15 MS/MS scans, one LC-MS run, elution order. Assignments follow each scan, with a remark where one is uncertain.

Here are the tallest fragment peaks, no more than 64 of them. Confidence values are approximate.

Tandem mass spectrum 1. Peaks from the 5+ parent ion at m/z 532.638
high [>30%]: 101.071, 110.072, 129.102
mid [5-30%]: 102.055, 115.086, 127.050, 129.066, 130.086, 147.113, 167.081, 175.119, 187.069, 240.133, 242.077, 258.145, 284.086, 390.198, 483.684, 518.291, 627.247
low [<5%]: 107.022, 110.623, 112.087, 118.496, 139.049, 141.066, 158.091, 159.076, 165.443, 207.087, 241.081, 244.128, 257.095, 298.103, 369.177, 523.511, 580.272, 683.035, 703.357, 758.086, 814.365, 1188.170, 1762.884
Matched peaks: none made
Sequence: none found
Precursor neutral mass: 2658.154 Da

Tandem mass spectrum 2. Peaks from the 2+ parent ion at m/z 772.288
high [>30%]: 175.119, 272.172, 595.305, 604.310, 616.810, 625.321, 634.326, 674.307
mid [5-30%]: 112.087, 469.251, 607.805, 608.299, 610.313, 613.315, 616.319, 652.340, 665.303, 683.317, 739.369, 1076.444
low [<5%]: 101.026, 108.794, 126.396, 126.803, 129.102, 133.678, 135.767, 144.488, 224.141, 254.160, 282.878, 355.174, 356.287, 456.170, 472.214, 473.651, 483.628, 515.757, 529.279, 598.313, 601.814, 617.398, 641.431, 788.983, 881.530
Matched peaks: none made
Sequence: not identified
Precursor neutral mass: 1542.561 Da

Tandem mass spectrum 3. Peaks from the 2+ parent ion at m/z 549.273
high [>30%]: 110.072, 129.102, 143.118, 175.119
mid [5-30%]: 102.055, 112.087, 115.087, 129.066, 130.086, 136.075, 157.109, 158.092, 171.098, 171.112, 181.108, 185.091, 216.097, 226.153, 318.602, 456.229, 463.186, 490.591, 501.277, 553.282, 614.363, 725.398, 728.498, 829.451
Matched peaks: none made
Sequence: no peptide assigned
Precursor neutral mass: 1096.531 Da

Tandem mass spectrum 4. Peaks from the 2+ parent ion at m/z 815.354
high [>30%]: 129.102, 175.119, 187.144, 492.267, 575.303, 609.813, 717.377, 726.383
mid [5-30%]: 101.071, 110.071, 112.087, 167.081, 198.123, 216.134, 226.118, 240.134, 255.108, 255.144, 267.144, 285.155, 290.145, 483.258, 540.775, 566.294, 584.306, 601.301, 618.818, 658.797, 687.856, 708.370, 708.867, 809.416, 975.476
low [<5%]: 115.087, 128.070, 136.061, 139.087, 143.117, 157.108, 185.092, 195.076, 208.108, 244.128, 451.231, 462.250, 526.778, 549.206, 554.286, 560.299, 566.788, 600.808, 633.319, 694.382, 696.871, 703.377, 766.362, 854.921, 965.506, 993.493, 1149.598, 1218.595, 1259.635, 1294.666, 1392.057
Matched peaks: none made
Sequence: none found
Precursor neutral mass: 1628.693 Da

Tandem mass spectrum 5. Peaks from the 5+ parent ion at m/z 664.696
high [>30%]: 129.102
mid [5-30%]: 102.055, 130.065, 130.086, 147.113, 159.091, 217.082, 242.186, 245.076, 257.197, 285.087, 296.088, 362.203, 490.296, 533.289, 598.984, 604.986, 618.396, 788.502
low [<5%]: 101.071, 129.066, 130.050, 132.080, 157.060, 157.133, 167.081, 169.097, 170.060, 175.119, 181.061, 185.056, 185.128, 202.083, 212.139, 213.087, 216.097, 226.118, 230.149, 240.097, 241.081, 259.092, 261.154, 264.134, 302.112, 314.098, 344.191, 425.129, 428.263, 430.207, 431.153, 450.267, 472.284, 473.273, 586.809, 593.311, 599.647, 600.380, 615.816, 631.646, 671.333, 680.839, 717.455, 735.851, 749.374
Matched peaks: none made
Sequence: unassigned
Precursor neutral mass: 3318.444 Da

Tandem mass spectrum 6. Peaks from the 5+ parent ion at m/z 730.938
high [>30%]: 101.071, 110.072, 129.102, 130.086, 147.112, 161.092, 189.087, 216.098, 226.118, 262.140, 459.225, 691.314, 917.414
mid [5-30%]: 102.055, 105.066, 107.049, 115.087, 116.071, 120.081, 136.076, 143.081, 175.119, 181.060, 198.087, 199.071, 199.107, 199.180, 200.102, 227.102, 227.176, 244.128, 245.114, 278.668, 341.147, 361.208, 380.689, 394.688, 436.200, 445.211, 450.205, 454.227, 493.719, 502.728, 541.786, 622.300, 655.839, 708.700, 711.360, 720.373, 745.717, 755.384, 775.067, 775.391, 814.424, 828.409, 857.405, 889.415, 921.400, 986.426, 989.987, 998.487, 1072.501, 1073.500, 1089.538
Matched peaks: {"101.071": "immonium Q", "102.055": "immonium E", "110.072": "immonium H", "129.102": "y1-H2O", "130.086": "y1-NH3", "136.076": "immonium Y", "147.112": "y1", "161.092": "a2", "189.087": "b2", "198.087": "internal SQ-H2O", "199.107": "internal PE-CO", "200.102": "internal QA", "216.098": "internal SQ", "227.102": "internal PE", "244.128": "y2-H2O", "245.114": "y2-NH3", "262.140": "y2", "341.147": "internal PEN", "361.208": "y3", "394.688": "b7-H3PO4²⁺", "454.227": "internal PENL", "459.225": "b4", "502.728": "b9-H3PO4²⁺", "691.314": "b6-H3PO4", "814.424": "y7", "917.414": "b8-H3PO4"}
Sequence: TSNRYS[Phospho]PESQAQSVHHQRPGSRVS[Phospho]PENLVDK 0.50; or TSNRYS[Phospho]PESQAQS[Phospho]VHHQRPGSRVSPENLVDK 0.15; or TSNRYS[Phospho]PESQAQSVHHQRPGS[Phospho]RVSPENLVDK 0.10; or TSNRYS[Phospho]PES[Phospho]QAQSVHHQRPGSRVSPENLVDK 0.10
Precursor neutral mass: 3649.654 Da

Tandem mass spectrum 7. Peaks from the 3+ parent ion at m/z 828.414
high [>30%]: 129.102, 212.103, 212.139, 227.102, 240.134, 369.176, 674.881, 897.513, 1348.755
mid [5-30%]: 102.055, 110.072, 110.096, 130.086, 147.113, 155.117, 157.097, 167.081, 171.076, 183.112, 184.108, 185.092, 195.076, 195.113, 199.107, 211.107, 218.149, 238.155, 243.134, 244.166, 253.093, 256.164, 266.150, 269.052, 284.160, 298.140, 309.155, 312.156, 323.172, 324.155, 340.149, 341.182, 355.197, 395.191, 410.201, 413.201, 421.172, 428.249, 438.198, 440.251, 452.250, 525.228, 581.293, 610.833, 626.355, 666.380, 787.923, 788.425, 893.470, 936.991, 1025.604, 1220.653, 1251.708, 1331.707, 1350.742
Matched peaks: {"102.055": "immonium E", "129.102": "y1-H2O", "130.086": "y1-NH3", "147.113": "y1", "171.076": "b2-H3PO4", "218.149": "y2", "269.052": "b2", "284.160": "b3-H3PO4", "298.140": "internal PEA", "309.155": "internal PNP", "324.155": "internal PEP", "355.197": "internal PEK", "413.201": "b4-H3PO4", "438.198": "internal PNPE", "440.251": "y8-H2O²⁺", "452.250": "internal PPEK", "626.355": "y11²⁺", "674.881": "y12²⁺", "787.923": "y14²⁺", "788.425": "y14²⁺ iso1", "893.470": "y16²⁺", "897.513": "y8", "936.991": "y17²⁺", "1025.604": "y9", "1251.708": "y11", "1348.755": "y12"}
Sequence: TS[Phospho]LEVSPNPEPPEKPVRTPEAK picked at isotope +1 0.90
Calculated monoisotopic mass: 2481.2152 Da
Precursor neutral mass: 2482.220 Da (M+1 peak)
Residues whose order the peaks leave open: T1-S2, L3-V5, P7-N8, P9-E10, P12-E13, P15-E20

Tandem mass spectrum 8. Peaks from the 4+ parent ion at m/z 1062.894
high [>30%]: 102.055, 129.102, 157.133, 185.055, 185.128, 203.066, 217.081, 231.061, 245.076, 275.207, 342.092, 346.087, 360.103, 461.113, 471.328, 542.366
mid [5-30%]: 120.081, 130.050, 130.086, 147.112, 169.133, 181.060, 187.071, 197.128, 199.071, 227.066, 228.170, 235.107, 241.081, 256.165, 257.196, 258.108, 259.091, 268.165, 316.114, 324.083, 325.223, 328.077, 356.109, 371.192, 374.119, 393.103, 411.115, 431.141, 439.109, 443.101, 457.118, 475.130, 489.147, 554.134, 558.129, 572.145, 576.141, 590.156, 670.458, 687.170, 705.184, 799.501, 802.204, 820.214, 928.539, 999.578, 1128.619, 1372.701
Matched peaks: none made
Sequence: no reliable match
Precursor neutral mass: 4247.547 Da

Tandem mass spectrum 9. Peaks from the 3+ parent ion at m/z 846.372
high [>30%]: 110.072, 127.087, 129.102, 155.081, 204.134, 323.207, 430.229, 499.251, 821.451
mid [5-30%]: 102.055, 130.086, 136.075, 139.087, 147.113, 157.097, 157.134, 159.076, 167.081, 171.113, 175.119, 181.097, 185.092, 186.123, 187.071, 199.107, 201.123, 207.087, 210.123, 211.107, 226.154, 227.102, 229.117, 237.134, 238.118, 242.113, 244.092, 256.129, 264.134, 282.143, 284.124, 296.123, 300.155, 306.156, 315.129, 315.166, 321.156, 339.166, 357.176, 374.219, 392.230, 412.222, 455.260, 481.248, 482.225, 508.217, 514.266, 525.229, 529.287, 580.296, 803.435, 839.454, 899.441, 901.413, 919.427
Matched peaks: none made
Sequence: no reliable match
Precursor neutral mass: 2536.094 Da

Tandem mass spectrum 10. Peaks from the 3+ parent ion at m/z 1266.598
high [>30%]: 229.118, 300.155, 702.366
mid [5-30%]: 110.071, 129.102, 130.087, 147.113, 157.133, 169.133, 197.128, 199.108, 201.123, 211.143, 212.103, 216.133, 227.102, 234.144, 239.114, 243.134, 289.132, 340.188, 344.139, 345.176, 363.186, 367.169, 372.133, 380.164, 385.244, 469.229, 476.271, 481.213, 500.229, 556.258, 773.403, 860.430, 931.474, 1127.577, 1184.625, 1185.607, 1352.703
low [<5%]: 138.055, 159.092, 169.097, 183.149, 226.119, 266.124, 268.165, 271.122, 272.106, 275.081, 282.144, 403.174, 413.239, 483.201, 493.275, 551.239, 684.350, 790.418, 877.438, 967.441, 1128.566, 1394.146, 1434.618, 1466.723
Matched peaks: none made
Sequence: no confident match
Precursor neutral mass: 3796.772 Da

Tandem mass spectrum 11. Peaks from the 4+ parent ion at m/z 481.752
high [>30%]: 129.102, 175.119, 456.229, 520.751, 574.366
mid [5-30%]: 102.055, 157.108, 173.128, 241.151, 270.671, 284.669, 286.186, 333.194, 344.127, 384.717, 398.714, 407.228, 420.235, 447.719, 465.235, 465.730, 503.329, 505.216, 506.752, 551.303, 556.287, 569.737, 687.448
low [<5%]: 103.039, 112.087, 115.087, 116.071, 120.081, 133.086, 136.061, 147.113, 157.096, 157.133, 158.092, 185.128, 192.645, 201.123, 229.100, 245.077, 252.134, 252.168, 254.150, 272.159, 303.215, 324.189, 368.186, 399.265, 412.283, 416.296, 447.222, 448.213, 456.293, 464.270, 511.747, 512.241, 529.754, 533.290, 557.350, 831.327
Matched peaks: none made
Sequence: unknown
Precursor neutral mass: 1922.979 Da

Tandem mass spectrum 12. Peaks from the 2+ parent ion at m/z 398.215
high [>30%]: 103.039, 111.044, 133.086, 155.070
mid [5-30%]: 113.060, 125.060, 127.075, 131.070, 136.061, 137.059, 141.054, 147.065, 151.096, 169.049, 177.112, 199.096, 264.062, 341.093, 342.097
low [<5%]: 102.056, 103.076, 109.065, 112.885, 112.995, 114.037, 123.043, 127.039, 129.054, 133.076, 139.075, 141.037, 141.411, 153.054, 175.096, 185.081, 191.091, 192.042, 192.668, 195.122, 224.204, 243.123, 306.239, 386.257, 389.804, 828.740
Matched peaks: none made
Sequence: unidentified
Precursor neutral mass: 794.415 Da

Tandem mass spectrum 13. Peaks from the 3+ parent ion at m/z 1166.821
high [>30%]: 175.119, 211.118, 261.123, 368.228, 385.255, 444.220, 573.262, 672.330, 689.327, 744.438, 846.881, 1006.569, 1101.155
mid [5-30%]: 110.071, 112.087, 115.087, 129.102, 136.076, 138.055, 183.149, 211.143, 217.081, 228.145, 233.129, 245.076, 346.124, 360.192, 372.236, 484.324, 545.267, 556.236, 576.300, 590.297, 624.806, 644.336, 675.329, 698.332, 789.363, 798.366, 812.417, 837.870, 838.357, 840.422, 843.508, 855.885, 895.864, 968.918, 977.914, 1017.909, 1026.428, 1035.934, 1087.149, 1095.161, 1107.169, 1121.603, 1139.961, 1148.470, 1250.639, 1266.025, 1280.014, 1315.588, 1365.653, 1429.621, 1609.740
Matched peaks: none made
Sequence: no reliable match
Precursor neutral mass: 3497.441 Da

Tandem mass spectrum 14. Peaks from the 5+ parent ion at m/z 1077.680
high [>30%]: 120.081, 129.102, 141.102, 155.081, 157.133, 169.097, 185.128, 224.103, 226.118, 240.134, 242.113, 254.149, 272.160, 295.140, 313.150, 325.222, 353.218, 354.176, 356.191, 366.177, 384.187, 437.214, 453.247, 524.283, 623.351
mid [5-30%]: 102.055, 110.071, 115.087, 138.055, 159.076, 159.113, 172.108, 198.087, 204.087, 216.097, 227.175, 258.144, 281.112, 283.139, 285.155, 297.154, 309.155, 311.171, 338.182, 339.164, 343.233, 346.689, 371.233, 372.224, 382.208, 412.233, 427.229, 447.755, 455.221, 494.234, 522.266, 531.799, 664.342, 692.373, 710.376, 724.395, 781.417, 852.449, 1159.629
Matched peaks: none made
Sequence: unknown
Precursor neutral mass: 5383.364 Da

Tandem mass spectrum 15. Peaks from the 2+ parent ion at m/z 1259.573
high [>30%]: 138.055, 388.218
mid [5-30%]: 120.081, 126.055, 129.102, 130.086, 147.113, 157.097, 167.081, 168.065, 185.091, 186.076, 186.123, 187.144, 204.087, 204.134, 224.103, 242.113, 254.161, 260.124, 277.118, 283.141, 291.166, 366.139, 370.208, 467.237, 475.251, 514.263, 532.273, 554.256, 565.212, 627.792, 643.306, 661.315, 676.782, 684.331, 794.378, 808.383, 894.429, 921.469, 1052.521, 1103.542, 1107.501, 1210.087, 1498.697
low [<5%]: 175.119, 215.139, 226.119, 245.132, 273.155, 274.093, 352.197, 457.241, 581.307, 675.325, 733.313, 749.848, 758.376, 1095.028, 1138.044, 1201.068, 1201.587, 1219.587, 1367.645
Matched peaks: none made
Sequence: none found
Precursor neutral mass: 2517.131 Da

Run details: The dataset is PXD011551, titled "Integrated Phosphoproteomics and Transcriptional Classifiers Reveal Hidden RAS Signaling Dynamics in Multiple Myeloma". This one is from Homo sapiens. Sample details: health: multiple myeloma; strain: MM.1S; extract: phosphopeptide enrichment (Fe3+-IMAC). Enzyme: trypsin. Fragment spectra were generated by HCD and measured on Q Exactive Plus.